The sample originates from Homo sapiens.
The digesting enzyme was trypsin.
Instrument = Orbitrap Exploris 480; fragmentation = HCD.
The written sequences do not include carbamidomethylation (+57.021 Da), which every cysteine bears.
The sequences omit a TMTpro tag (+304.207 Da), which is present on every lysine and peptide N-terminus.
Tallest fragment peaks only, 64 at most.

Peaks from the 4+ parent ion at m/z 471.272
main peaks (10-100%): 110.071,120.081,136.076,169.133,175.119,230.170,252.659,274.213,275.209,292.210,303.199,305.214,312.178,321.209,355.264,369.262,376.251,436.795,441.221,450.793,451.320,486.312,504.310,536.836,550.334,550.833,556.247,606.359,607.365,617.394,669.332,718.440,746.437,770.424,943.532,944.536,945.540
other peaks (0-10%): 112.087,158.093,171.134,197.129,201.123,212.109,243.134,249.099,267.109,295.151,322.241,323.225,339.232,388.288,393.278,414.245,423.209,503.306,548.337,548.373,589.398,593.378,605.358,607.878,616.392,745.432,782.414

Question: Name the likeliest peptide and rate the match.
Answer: KYAELLDEHR
Estimated confidence: 99%

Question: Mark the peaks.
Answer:
b4^2 550.833
Imm-Y 136.076
b2^2 450.793
y4 556.247
y1 175.119
b3^2 486.312
Imm-H 110.071
y2 312.178
b1^2 369.262
y3 441.221
y5 669.332
tag ion 305.214
y6 782.414
y3-H2O^2 212.109
y1-NH3 158.093
y2-NH3 295.151
Imm-R-NH3 112.087
internal-EL 243.134
internal-EH-H2O 249.099
y3-H2O 423.209
internal-EH 267.109

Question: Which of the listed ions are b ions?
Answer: b1, b2, b3 and b4.

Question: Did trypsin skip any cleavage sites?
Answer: 1, namely after K1.

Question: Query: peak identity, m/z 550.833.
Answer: The signal at m/z 550.833 corresponds to b4^2, namely the first 4 residues (KYAE), charge 2+.